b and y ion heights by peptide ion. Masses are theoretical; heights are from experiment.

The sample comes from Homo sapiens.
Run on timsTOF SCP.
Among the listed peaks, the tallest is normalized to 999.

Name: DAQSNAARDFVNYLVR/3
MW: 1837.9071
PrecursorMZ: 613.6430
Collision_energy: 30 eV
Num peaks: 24
274.187 241 y2
315.130 564 b3
382.227 317 y6 2+
387.271 638 y3
402.162 215 b4
407.694 320 b8 2+
465.207 261 b9 2+
550.335 417 y4
587.242 326 b6
591.325 288 y9 2+
626.844 294 y10 2+
658.279 112 b7
662.362 402 y11 2+
664.378 414 y5
719.383 655 y12 2+
762.900 999 y13 2+
763.446 141 y6
826.929 514 y14 2+
862.447 182 y15 2+
910.515 200 y7
929.407 267 b9
1025.542 229 y8
1076.476 26 b10
1175.544 159 b11

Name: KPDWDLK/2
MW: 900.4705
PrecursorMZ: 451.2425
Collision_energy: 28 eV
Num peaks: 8
260.197 976 y2
341.182 771 b3
375.224 621 y3
561.303 614 y4
642.288 999 b5
676.330 87 y5
755.372 684 b6
773.383 252 y6

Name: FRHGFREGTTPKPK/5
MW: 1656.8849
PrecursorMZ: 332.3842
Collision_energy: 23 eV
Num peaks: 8
304.177 525 b2
372.261 594 y3
401.217 827 b6 2+
469.313 629 y4
494.249 956 b8 2+
498.257 680 b4
544.773 999 b9 2+
645.326 879 b5

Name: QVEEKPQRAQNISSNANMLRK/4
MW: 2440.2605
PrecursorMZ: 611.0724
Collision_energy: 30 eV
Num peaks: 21
274.173 915 y4 2+
331.194 659 y5 2+
366.713 999 y6 2+
416.298 374 y3
467.250 748 y8 2+
486.219 241 b4
510.766 448 y9 2+
533.786 517 b9 2+
547.338 512 y4
567.308 625 y10 2+
597.815 832 b10 2+
614.314 236 b5
654.836 305 b11 2+
661.381 512 y5
732.419 320 y6
754.894 492 b13 2+
846.461 428 y7
855.432 482 b15 2+
914.484 526 y16 2+
933.493 310 y8
1020.526 143 y9

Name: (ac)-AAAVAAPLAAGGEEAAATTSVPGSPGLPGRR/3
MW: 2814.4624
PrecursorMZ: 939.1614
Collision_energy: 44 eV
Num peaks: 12
256.129 656 b3
355.198 999 b4
426.235 611 b5
497.272 800 b6
497.283 507 y10 2+
594.325 55 b7
955.490 428 y20 2+
984.001 482 y21 2+
1160.106 681 y25 2+
1195.625 492 y26 2+
1231.143 184 y27 2+
1280.677 487 y28 2+

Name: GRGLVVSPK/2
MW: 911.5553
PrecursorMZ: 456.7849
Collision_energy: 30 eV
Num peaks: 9
244.166 999 y2
331.198 397 y3
384.235 269 b4
430.266 347 y4
483.304 429 b5
582.372 735 b6
642.419 725 y6
669.404 406 b7
699.440 388 y7

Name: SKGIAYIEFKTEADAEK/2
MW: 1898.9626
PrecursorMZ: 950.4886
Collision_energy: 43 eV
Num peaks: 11
386.240 999 b4
457.277 384 b5
620.340 458 b6
733.424 495 b7
763.347 435 y7
862.467 504 b8
1038.510 51 y9
1137.630 227 b10
1280.637 287 y11
1438.758 42 b13
1553.785 42 b14

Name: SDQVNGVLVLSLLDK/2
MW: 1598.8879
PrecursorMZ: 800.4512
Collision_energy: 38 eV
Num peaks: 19
262.140 604 y2
331.125 999 b3
375.224 628 y3
430.193 371 b4
488.308 200 y4
544.236 400 b5
575.340 366 y5
601.258 95 b6
688.424 542 y6
700.326 538 b7
787.492 342 y7
813.410 319 b8
900.576 114 y8
912.479 276 b9
999.645 557 y9
1025.563 209 b10
1056.666 614 y10
1170.709 366 y11
1269.778 281 y12

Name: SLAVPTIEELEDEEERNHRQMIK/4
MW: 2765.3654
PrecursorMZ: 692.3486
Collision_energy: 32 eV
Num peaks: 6
201.123 651 b2
272.160 645 b3
371.229 160 b4
857.402 999 y13 2+
1042.987 885 y16 2+
1099.529 788 y17 2+